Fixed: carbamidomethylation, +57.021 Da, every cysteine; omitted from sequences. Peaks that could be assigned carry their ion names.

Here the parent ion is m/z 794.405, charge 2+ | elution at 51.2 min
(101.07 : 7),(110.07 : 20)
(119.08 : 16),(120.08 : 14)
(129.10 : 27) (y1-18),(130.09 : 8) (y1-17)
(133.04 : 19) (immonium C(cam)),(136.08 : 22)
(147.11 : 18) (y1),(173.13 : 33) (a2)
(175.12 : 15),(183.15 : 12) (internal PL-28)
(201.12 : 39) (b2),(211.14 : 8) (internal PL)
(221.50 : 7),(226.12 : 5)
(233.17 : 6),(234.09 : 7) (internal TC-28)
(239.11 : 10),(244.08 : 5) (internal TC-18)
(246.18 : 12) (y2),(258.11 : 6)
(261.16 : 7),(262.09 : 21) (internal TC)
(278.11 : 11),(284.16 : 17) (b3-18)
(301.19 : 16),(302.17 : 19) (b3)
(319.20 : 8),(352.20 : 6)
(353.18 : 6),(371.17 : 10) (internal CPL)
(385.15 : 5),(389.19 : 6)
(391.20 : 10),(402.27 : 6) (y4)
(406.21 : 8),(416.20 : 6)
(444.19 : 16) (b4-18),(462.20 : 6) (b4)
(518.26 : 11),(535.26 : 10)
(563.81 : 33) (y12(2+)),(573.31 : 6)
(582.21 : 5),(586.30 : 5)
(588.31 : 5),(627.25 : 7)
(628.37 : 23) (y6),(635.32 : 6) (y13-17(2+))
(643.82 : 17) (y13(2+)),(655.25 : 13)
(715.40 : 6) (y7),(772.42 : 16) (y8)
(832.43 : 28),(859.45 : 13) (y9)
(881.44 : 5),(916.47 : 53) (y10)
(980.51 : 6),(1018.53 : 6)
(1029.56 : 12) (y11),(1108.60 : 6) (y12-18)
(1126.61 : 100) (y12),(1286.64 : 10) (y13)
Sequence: SLTCPLGSGSPEGVVK
Assignment confidence: high
Chemical formula: C67H114N18O24S
Matched intensity: 64%
From protein: Chromobox protein homolog 7 (CBX7, O95931)
Location: 104-119
Order taken from the database: S1-L2, P11-E12, G13-V14

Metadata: Organism of origin: Homo sapiens. Sample details: material: bladder tissue; method: LC-MS/MS, Q Exactive HF. These are HCD spectra.